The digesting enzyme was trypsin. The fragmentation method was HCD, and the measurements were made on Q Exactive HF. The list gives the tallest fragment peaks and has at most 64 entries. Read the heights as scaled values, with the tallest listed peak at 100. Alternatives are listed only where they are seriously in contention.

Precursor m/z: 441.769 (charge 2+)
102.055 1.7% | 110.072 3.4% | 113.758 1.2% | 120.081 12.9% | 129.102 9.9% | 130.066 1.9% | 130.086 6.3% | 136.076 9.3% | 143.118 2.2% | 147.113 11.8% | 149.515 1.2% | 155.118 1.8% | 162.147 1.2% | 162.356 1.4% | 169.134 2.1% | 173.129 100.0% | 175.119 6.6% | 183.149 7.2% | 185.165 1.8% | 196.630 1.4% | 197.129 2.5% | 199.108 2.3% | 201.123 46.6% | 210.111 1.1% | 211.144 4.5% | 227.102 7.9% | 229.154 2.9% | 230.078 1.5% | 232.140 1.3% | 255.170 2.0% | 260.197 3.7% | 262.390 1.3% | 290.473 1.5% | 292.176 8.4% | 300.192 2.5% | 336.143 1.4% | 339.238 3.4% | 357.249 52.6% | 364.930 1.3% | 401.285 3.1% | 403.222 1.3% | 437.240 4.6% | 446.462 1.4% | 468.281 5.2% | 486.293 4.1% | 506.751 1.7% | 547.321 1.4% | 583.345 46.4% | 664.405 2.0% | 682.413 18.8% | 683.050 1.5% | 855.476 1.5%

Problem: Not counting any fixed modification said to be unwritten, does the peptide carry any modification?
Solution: No modification to report.

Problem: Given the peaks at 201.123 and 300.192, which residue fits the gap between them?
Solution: The distance between the peaks is 99.069, which fits the residue mass of valine (V), 99.068.

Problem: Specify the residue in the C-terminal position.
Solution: Lysine, i.e. K.

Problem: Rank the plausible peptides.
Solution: SLVPEPLK, 99%

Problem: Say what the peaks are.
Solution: 102.055: immonium E | 129.102: y1-H2O | 130.086: y1-NH3 | 147.113: y1 | 169.134: VP-CO internal | 173.129: a2 | 183.149: PL-CO internal | 197.129: VP internal | 199.108: PE-CO internal | 201.123: b2 | 211.144: PL internal | 227.102: PE internal | 260.197: y2 | 292.176: y5 2+ | 300.192: b3 | 339.238: y3-H2O | 357.249: y3 | 437.240: PEPL internal | 468.281: y4-H2O | 486.293: y4 | 583.345: y5 | 664.405: y6-H2O | 682.413: y6

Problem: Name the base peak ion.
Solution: m/z 173.129 represents a2, namely the first 2 residues (SL), charge 1+, minus CO.

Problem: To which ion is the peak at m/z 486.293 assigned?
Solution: The m/z 486.293 peak is y4, meaning the last 4 residues (EPLK), charge 1+.

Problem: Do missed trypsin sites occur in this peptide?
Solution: No missed cleavages.

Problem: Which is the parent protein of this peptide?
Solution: Bifunctional aspartokinase/homoserine dehydrogenase 2, chloroplastic (AKHSDH2, O81852, Arabidopsis thaliana), residues 797 to 804; number of other genes with the same peptide: 3.